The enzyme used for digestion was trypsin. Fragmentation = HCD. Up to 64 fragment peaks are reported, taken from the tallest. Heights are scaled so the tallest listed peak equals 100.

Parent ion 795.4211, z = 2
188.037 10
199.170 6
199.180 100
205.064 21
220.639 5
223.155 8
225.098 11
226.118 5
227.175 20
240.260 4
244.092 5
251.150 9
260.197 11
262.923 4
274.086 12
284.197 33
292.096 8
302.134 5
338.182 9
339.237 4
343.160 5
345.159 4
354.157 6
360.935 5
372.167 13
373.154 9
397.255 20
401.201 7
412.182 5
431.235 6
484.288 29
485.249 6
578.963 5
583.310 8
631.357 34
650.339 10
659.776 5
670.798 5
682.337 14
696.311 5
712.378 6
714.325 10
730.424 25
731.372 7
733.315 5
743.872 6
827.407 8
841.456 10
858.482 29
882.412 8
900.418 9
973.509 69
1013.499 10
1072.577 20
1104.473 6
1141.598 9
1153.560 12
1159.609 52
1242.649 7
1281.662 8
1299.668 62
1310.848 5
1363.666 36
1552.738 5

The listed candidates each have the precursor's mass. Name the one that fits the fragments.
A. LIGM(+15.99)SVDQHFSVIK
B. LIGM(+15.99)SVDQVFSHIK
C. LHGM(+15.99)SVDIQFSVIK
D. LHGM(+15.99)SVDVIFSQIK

Answer: B, LIGM(+15.99)SVDQVFSHIK. How many b and y ions does each candidate match? 11 for A, 14 for B, 2 for C and 2 for D.

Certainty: 0.99
Peak annotations:
| m/z | ion |
|---|---|
| 199.180 | a2 |
| 205.064 | int GM(+15.99) |
| 223.155 | int HI-CO |
| 225.098 | int SH |
| 227.175 | b2 |
| 244.092 | int DQ |
| 251.150 | int HI |
| 260.197 | y2 |
| 274.086 | int GM(+15.99)S-H2O |
| 284.197 | b3 |
| 292.096 | int GM(+15.99)S |
| 302.134 | int SVD |
| 338.182 | int SHI |
| 343.160 | int VDQ |
| 354.157 | int FSH-H2O |
| 372.167 | int FSH |
| 397.255 | y3 |
| 431.235 | b4 |
| 484.288 | y4 |
| 485.249 | int FSHI |
| 631.357 | y5 |
| 650.339 | y12-CH4SO++ |
| 682.337 | y12++ |
| 730.424 | y6 |
| 841.456 | y7-NH3 |
| 858.482 | y7 |
| 973.509 | y8 |
| 1072.577 | y9 |
| 1141.598 | y10-H2O |
| 1159.609 | y10 |
| 1242.649 | y11-CH4SO |
| 1299.668 | y12-CH4SO |
| 1363.666 | y12 |